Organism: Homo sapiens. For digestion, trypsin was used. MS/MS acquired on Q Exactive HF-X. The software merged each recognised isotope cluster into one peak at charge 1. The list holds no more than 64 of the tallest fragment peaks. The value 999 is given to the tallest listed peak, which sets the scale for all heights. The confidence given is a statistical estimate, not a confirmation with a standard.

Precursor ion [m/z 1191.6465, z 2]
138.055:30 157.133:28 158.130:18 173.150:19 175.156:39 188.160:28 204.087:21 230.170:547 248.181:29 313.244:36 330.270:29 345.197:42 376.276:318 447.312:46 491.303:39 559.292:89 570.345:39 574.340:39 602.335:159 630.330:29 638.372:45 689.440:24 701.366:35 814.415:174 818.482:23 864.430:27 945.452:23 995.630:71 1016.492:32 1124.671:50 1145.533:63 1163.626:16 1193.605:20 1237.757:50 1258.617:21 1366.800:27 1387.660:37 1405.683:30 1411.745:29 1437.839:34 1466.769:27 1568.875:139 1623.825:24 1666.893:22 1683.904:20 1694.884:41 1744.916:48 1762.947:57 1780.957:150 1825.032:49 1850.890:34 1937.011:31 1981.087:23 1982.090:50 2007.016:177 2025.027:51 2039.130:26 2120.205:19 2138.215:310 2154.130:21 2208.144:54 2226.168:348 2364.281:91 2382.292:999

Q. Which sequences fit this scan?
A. [Acetyl]-SDK[TMT6plex]PDMAEIEK[TMT6plex]FDK[TMT6plex]
Confidence: high

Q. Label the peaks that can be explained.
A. 230.17 (intact tag), 376.28 (y1), 491.30 (y2), 570.35 (internal DK[TMT6plex]P), 574.34 (a3), 602.34 (b3), 638.37 (y3), 814.42 (b5), 945.45 (b6), 995.63 (y4), 1016.49 (b7), 1124.67 (y5), 1145.53 (b8), 1237.76 (y6), 1258.62 (b9), 1366.80 (y7), 1387.66 (b10), 1437.84 (y8), 1568.88 (y9), 1683.90 (y10), 1744.92 (b11), 1762.95 (y11-H2O), 1780.96 (y11), 2007.02 (b13), 2120.21 (y12-H2O), 2138.22 (y12), 2382.29 (prec)

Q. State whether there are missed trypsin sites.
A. Missed cleavages: 1; C-terminal to K11.

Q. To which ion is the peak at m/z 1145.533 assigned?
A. The peak at m/z 1145.533 comes from b8, that is, the first 8 residues (SDKPDMAE), charge 1+.

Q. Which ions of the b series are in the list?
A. b3, b5, b6, b7, b8, b9, b10, b11 and b13.